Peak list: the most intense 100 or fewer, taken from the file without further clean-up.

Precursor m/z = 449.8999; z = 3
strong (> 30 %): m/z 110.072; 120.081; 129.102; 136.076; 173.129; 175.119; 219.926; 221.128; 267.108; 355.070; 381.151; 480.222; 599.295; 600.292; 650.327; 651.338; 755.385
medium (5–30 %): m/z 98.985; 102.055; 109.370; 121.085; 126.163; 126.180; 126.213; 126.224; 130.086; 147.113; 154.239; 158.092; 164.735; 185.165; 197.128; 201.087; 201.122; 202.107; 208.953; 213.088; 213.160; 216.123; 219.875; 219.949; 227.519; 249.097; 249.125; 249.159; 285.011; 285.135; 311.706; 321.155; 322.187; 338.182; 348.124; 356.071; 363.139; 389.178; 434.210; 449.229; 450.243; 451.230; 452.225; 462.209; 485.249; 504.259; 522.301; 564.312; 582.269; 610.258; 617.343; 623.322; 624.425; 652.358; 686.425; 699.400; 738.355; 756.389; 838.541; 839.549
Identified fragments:
175.12 y1 +R
338.18 y2 +Y
485.25 y3 +F
599.30 y4 +N
755.39 y6 +GV
267.11 b2 +EH
381.15 b3 +N
480.22 b4 +V
650.33 b6 +LG
158.09 y1-NH3
321.16 y2-NH3
582.27 y4-NH3
738.36 y6-NH3
249.10 b2-H2O
363.14 b3-H2O
462.21 b4-H2O
102.06 a1
452.23 a4
185.17 VL-CO internal
213.16 VL internal
110.07 H immonium
120.08 F immonium
136.08 Y immonium
121.09 F immonium iso1
600.29 y4 iso1
756.39 y6 iso1
Proposed peptide: EHNVLGVNFYR
Certainty: 0.99
Next best: none found
Formula: C61H90N18O17
Calculated mass: 1346.6731 Da
Error: +3.5 ppm
Bonds covered: 9 of 10
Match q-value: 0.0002
Taxon: Drosophila melanogaster
Precursor neutral mass: 1346.678 Da
Order not shown by the fragments: E1-H2

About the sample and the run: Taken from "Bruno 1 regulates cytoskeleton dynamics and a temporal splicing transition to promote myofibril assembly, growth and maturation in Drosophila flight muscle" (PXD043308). The biological source of the sample is Drosophila melanogaster. Experimental condition: material: flight muscle. The digesting enzyme was trypsin. Instrument: Q Exactive HF; fragmentation: HCD.